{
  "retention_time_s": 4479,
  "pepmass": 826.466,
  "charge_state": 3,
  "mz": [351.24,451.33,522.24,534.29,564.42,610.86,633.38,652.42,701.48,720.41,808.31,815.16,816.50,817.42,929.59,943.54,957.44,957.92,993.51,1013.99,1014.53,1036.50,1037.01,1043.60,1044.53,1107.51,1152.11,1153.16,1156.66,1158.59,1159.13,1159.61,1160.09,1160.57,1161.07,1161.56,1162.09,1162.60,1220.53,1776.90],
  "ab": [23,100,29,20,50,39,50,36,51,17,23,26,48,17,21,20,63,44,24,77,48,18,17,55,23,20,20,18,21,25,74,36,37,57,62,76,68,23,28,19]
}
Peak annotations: 451.33 [y1 +K[TMTpro]], 564.42 [y2 +I], 701.48 [y3 +H], 351.24 [y3++], 816.50 [y4 +D], 929.59 [y5 +L], 1043.60 [y6 +N], 522.24 [y6++], 1156.66 [y7 +I], 1036.50 [y17++], 534.29 [b3 +[TMTpro]-TGA], 633.38 [b4 +V], 720.41 [b5 +S], 993.51 [b8 +SGE], 1107.51 [b9 +N], 1220.53 [b10 +L], 610.86 [b10++], 1776.90 [b15], 957.44 [b16++ +H], 1013.99 [b17++ +I], 652.42 [b11-H2O++], 817.42 [y4 13C], 1044.53 [y6 13C]
Putative peptide: [TMTpro]-TGAVSSGENLTINLDHIK[TMTpro] (very high)
Chemical formula: C95[13C]14H183N25[15N]4O35; Matched intensity: 56%; Bonds covered: 14 of 17; Source protein: Tellurium resistance protein TerA (KY5_0837c, A0A291Q2Z3); Protein positions: 321-338; Measured neutral mass: 2476.376 Da; Order taken from the database: G2-A3, S6-E8

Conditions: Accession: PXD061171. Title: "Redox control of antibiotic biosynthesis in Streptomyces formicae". The sample material stems from Streptomyces formicae. The sample: material: whole-cell biomass; medium: SFM agar; time: 5 days growth. Proteins were digested with trypsin. Instrument = Orbitrap Eclipse; fragmentation = CID. Expect fragment mass errors of up to 0.5 m/z.